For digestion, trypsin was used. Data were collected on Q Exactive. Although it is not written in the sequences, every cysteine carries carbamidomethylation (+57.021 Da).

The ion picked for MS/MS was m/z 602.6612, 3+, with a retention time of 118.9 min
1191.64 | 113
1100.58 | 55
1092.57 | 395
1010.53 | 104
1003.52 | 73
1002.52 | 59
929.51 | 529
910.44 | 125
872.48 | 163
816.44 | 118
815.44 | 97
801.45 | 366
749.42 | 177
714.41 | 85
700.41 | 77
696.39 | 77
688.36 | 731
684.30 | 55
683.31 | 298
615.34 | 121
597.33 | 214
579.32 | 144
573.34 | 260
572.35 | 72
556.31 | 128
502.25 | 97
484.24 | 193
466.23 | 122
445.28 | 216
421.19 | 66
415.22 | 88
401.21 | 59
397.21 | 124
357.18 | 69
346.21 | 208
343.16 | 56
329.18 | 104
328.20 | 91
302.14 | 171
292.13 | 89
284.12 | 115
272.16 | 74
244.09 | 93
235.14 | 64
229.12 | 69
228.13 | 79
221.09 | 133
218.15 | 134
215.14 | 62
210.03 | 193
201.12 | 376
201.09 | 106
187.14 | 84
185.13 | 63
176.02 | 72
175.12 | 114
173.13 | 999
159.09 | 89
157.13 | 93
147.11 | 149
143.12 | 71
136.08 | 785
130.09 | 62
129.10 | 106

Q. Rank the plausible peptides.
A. SIAETIVYGALDQVQAK
Match confidence: 0.99

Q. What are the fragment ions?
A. 147.11 -> y1+, 218.15 -> y2+, 346.21 -> y3+, 445.28 -> y4+, 573.34 -> y5+, 688.36 -> y6+, 801.45 -> y7+, 872.48 -> y8+, 929.51 -> y9+, 1092.57 -> y10+, 1191.64 -> y11+, 201.12 -> b2+, 272.16 -> b3+, 401.21 -> b4+, 502.25 -> b5+, 615.34 -> b6+, 714.41 -> b7+, 129.10 -> y1-H2O+, 130.09 -> y1-NH3+, 328.20 -> y3-H2O+, 329.18 -> y3-NH3+, 556.31 -> y5-NH3+, 484.24 -> b5-H2O+, 597.33 -> b6-H2O+, 696.39 -> b7-H2O+, 173.13 -> a2+, 157.13 -> IA-CO internal, 185.13 -> IA internal, 187.14 -> TI-CO internal, 201.09 -> AE internal, 215.14 -> TI internal, 221.09 -> YG internal, 228.13 -> QV internal, 229.12 -> LD internal, 244.09 -> DQ internal, 292.13 -> YGA internal, 302.14 -> AET internal, 343.16 -> DQV internal, 357.18 -> LDQ internal, 415.22 -> IAET internal, 136.08 -> imm Y
Probable second peptide in the scan: ICFLAVPWDQGQIVR [z=3] - 175.12 -> y1+, 421.19 -> b3+, 572.35 -> y5+, 700.41 -> y6+, 815.44 -> y7+